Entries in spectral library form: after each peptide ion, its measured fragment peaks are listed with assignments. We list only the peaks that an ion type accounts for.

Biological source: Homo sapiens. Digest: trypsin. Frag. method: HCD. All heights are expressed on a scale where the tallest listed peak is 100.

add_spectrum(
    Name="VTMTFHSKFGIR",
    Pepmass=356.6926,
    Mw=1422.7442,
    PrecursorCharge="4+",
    Mz=np.array([110.072, 120.081, 173.129, 175.120, 201.124, 205.101, 215.085, 233.096, 285.135, 345.226, 354.214, 364.870, 386.183, 408.550, 413.738, 422.743, 442.233, 442.566, 492.293, 496.278, 537.797, 546.802, 603.315, 612.322, 620.390, 707.420, 844.479]),
    i=np.array([8, 5, 10, 5, 5, 36, 4, 11, 4, 8, 3, 3, 6, 12, 7, 36, 13, 14, 15, 21, 10, 100, 6, 18, 7, 20, 8]),
    annotation=["immonium H", "immonium F", "a2", "y1", "b2", "internal TM-CO", "internal TM-H2O", "internal TM", "internal FH", "y3", "y6^2+", "y9^3+", "internal TFH", "y10^3+", "y7-H2O^2+", "y7^2+", "y11^3+", "y11^3+ isotope", "y4", "y8^2+", "y9-H2O^2+", "y9^2+", "y10-H2O^2+", "y10^2+", "y5", "y6", "y7"]
)
Assignment confidence: confident

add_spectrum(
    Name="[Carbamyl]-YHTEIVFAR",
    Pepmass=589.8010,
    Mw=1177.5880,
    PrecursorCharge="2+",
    Mz=np.array([344.134, 376.196, 393.223, 445.178, 477.760, 486.765, 492.292, 574.223, 580.793, 581.290, 605.375, 734.417, 817.454, 835.464, 972.521]),
    i=np.array([21, 4, 7, 4, 49, 38, 11, 4, 8, 13, 20, 38, 12, 100, 4]),
    annotation=["b2", "y3-NH3", "y3", "b3", "y8-H2O^2+", "y8^2+", "y4", "b4", "prec-H2O^2+", "prec-NH3^2+", "y5", "y6", "y7-H2O", "y7", "y8"]
)
Assignment confidence: confident

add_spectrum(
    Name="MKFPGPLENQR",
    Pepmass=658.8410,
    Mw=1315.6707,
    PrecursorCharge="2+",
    Mz=np.array([101.071, 104.053, 120.081, 175.119, 260.143, 378.704, 389.199, 390.189, 407.211, 455.741, 529.275, 593.324, 756.396, 813.420, 910.473, 1057.542]),
    i=np.array([2, 2, 7, 9, 28, 5, 7, 2, 54, 34, 41, 4, 7, 11, 100, 32]),
    annotation=["immonium Q", "immonium M", "immonium F", "y1", "b2", "y6^2+", "b3-H2O", "b3-NH3", "b3", "y8^2+", "y9^2+", "y10^2+", "y6", "y7", "y8", "y9"]
)
Assignment confidence: confident